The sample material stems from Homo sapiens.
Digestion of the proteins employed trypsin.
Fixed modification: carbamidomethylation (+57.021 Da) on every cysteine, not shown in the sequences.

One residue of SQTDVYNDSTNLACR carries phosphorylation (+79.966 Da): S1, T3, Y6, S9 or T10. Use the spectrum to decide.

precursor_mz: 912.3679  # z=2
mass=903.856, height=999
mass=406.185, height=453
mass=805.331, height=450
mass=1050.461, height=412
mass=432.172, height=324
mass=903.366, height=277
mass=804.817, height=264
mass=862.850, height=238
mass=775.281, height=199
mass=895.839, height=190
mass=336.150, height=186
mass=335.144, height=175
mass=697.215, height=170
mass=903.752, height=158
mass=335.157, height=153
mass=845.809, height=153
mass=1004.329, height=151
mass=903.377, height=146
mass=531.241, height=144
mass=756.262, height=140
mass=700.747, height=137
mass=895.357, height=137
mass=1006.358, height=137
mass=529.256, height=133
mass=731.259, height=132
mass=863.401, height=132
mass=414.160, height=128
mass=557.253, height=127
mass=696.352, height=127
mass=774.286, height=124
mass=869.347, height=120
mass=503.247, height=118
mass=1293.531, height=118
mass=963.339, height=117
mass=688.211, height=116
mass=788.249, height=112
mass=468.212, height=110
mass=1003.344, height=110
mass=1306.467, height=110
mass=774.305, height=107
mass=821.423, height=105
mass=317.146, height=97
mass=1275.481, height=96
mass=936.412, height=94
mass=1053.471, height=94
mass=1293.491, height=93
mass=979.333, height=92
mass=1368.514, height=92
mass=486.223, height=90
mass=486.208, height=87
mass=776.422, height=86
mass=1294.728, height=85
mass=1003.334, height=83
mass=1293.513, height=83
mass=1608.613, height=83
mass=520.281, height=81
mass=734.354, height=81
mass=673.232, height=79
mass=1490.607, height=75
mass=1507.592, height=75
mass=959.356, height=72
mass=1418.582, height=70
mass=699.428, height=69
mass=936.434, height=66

The ion evidence from b3 at 317.146, b4 at 432.172 and b5 at 531.241 matches a modified Y6 and not a modification on T3. Ion(s) b6 at 774.286, b8 at 1003.344 and y9 at 1050.461: match for Y6, no match for S9. On the basis of b6 at 774.286, b8 at 1003.344 and y9 at 1050.461, the site that fits is Y6, not T10. The site turns out to be Y6: SQTDVY(ph)NDSTNLACR.

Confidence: very strong
Matched peaks: b3 317.146, y2 335.144, y3 406.185, b4-H2O 414.160, b4 432.172, a5 503.247, b5 531.241, y6 734.354, b6-H2O 756.262, b6 774.286, y13²⁺ 804.817, p-H2O²⁺ 903.366, p-NH3²⁺ 903.856, y8 936.412, b8 1003.344, y9 1050.461, y10-H2O 1275.481, y10 1293.491, y12 1507.592, y13 1608.613